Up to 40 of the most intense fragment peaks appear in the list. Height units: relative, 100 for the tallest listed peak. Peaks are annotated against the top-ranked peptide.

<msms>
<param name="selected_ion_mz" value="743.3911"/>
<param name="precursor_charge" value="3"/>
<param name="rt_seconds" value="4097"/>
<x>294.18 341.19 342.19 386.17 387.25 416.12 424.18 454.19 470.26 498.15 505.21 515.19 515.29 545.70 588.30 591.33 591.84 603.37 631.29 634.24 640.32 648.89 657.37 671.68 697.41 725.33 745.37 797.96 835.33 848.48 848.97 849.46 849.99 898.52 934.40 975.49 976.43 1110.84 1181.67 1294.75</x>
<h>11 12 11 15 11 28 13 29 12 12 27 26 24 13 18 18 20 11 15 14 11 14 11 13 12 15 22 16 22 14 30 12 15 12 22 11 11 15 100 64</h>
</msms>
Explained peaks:
mz,ion
341.19,y2 +H[Carbamidomethyl]K
745.37,y5 +EQF
1181.67,y9
591.33,y9(2+)
1294.75,y10 +L
697.41,y11(2+) +V
797.96,y13(2+) +SN
848.48,y14(2+) +T
634.24,b6
835.33,b8 +SN
934.40,b9 +V
416.12,b4-H2O
515.19,b5-H2O
Top candidate: AC[Carbamidomethyl]DSVTSNVLPLLLEQFH[Carbamidomethyl]K
Probability: 0.40
Neutral mass: 2227.151 Da

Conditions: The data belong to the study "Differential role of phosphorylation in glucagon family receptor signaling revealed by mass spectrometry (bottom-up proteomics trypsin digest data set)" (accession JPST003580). Derived from Homo sapiens. Sample details: strain: FreeStyle 293-F; material: cells; treatment: glucagon (1-29); dose: 1 µM; time: 10 min. Digestion protease: trypsin.